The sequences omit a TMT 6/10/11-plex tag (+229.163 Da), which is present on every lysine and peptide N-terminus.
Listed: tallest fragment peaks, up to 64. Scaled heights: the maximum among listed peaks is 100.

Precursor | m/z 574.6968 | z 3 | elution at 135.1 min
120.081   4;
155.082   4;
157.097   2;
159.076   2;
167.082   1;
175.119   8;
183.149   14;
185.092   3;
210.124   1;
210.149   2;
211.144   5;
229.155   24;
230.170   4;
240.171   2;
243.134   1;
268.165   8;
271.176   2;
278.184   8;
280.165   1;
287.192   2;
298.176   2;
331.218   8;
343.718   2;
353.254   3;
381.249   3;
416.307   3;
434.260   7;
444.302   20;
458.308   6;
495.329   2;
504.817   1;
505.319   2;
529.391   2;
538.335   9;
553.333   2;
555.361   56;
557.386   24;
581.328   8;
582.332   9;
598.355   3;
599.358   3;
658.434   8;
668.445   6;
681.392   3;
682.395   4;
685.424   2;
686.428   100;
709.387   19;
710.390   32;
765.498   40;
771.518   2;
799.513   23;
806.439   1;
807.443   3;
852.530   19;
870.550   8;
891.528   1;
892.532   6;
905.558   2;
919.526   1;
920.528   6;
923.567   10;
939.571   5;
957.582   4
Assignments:
y(1)+ +R 175.119
y(4)+ +GIL 458.308
y(5)+ +P 555.361
y(5)++ 278.184
y(6)+ +L 668.445
y(7)+ +P 765.498
y(8)+ +S 852.530
y(9)+ +A 923.567
b(1)+ +T 331.218
b(2)+ +I 444.302
b(3)+ +L 557.386
b(4)+ +E 686.428
b(5)+ +I 799.513
b(6)+ +A 870.550
b(7)+ +S 957.582
y(2)-NH3+ 271.176
y(5)-NH3+ 538.335
y(9)-H2O+ 905.558
b(7)-H2O+ 939.571
a(2)+ 416.307
a(3)+ 529.391
a(4)+ 658.434
a(5)+ 771.518
int. PG 155.082
int. SP-CO 157.097
int. AS 159.076
int. SP-H2O 167.082
int. PL-CO 183.149
int. SP 185.092
int. PL 211.144
int. LE 243.134
int. LPG 268.165
int. SPL-H2O 280.165
int. SPL 298.176
int. LPGI 381.249
cleaved tag 230.170
Candidates:
  TILEIASPLPGILR | 99%
Modifications: only the fixed ones; Chemical formula: C77[13C]4H141N18[15N]O21; Calculated mass: 1721.0654 Da; Precursor mass error: +1.8 ppm; Organism: Drosophila melanogaster; Neutral mass: 1721.069 Da; Stretches of unproven order: G11-L13

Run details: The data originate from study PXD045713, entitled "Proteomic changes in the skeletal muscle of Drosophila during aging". The sample comes from Drosophila melanogaster. Sample conditions: run type: fraction series; strain: w1118; material: thorax (skeletal muscle), male; mixed conditions: age 1 week and 8 weeks; fraction: 14. Digestion was done with trypsin. Data were collected with HCD fragmentation on Orbitrap Fusion.